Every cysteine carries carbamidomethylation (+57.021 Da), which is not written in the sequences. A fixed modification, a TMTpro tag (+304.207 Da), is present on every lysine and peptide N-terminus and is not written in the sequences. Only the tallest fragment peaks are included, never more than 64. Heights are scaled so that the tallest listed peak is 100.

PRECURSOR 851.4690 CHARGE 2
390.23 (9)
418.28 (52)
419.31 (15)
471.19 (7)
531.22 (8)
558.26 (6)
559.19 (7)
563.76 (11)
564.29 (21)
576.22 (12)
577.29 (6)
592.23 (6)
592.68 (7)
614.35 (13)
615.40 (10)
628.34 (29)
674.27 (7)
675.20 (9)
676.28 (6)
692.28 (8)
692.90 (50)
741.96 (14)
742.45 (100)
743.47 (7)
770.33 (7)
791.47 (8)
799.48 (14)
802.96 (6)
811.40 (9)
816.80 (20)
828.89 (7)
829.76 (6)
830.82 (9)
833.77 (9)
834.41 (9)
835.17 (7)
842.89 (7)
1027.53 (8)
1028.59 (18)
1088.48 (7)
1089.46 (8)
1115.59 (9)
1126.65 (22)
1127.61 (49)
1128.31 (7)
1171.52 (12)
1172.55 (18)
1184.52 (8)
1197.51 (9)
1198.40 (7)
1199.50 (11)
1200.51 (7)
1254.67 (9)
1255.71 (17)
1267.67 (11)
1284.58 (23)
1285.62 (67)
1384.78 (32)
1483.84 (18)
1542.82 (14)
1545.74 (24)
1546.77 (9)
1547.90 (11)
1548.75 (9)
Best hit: LPVQLGDVGAEVNS
Estimated confidence: good
Alternatives: -
Modifications: only the fixed ones; Elemental formula: C68[13C]7H125N17[15N]2O25; Bond coverage: 6 of 13; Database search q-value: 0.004; Source protein: DUF5667 domain-containing protein (KY5_4535c, A0A291QDM1); Observed mass: 1700.923 Da; Termini: one end was not made by the enzyme; Residues the ladder does not order: P2-V3, L5-D7, G9-A10, E11-S14
Identified fragments: 576.22 -> y6, 675.20 -> y7, 1088.48 -> y11, 1284.58 -> y13, 418.28 -> b1, 614.35 -> b3, 742.45 -> b4, 1027.53 -> b7, 1126.65 -> b8, 1254.67 -> b10, 558.26 -> y6-H2O, 559.19 -> y6-NH3, 1267.67 -> y13-NH3, 390.23 -> a1, 419.31 -> b1 isotope, 577.29 -> y6 isotope, 743.47 -> b4 isotope

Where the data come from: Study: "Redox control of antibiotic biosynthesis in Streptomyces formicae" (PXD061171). Source organism: Streptomyces formicae. Conditions of this sample: material: whole-cell biomass; medium: SFM agar; time: 5 days growth. Digestion enzyme: trypsin. The spectra come from Orbitrap Eclipse, and fragmentation was by CID. Fragment m/z values are accurate only to about 0.5.